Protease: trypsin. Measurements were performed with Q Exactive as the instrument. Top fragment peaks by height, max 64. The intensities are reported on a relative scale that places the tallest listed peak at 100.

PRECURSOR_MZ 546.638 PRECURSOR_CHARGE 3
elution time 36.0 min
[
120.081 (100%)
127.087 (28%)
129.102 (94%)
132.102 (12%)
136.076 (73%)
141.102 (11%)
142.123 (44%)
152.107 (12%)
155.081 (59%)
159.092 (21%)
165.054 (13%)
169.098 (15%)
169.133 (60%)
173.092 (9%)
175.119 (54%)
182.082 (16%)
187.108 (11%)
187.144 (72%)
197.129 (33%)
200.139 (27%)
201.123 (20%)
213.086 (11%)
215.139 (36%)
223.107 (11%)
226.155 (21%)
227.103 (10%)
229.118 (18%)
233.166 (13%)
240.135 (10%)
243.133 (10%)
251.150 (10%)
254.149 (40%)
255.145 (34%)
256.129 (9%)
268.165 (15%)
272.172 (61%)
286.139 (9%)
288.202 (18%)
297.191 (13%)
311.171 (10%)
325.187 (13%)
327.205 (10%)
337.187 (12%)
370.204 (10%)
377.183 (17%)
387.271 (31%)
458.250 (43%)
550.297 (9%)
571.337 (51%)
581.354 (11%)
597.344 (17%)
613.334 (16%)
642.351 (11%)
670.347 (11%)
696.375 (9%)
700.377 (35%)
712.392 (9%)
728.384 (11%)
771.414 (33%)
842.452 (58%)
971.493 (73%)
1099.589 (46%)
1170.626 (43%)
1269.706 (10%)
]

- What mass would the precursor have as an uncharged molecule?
  Take the m/z, subtract 1.00728, multiply what remains by 3, and you get 1636.892 Da.

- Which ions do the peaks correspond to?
  int. GP-CO = 127.087, int. GP = 155.081, immonium W = 159.092, y1 = 175.119, a2 = 187.144, b2-H2O = 197.129, int. AK = 200.139, b2 = 215.139, int. EL = 243.133, b3-H2O = 254.149, y2-NH3 = 255.145, int. TGP = 256.129, int. PVA = 268.165, y2 = 272.172, int. GPVA = 325.187, y3 = 458.250, y9^2 = 550.297, y4 = 571.337, y5 = 700.377, y13^2 = 712.392, y6 = 771.414, y7 = 842.452, y8 = 971.493, y9 = 1099.589, y10 = 1170.626

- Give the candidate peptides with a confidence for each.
  * ITGPVAKEAAELWPR: almost certain

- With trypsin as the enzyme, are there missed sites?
  1, namely after K7.

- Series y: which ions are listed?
  y1, y2, y3, y4, y5, y6, y7, y8, y9, y10 and y13.